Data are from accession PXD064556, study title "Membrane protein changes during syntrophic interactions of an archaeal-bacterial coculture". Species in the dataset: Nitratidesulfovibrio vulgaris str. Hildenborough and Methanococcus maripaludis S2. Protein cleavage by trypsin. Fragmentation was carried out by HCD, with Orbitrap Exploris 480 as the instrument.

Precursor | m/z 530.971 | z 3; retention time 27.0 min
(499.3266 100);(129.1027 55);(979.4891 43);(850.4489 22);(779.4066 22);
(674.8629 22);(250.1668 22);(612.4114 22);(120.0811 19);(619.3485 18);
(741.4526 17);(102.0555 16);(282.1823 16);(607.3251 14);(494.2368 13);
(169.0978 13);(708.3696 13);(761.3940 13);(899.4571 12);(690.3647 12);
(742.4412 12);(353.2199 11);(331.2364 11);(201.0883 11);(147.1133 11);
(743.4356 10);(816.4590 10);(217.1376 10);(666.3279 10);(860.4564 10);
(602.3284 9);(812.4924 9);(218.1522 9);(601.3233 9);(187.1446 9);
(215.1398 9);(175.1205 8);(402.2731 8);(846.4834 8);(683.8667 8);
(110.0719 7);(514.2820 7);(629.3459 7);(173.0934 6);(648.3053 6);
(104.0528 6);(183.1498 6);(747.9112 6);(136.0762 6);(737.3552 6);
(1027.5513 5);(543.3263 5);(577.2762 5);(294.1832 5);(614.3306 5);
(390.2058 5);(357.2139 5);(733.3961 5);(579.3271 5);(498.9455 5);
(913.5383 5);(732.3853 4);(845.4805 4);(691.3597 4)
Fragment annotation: 102.0555 E immonium, 110.0719 H immonium, 129.1027 y(1)-H2O, 147.1133 y(1), 169.0978 int(PA), 173.0934 int(TA), 187.1446 int(IT-CO), 201.0883 int(AE), 215.1398 int(IT), 218.1522 y(2), 250.1668 y(5)++, 282.1823 int(IPA), 331.2364 y(3), 353.2199 int(PALA), 357.2139 int(ITAA), 390.2058 b(8)++, 402.2731 y(4), 494.2368 b(5), 499.3266 y(5), 579.3271 a(6), 607.3251 b(6), 612.4114 y(6), 690.3647 b(7)-H2O, 708.3696 b(7), 741.4526 y(7), 761.3940 b(8)-H2O, 779.4066 b(8), 812.4924 y(8), 850.4489 b(9), 979.4891 b(10)
Matches:
- LADHGITAAEIPALAK 99%
Modified residues: none; Chemical formula: C71H119N19O22; Monoisotopic mass: 1589.8777 Da; Backbone bonds with an ion: 11 of 15; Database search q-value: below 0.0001; From protein: Alcohol dehydrogenase, iron-containing (DVU_2885, Q727H0); Position in protein: 347-362; Neutral mass: 1589.891 Da; Order taken from the database: L1-G5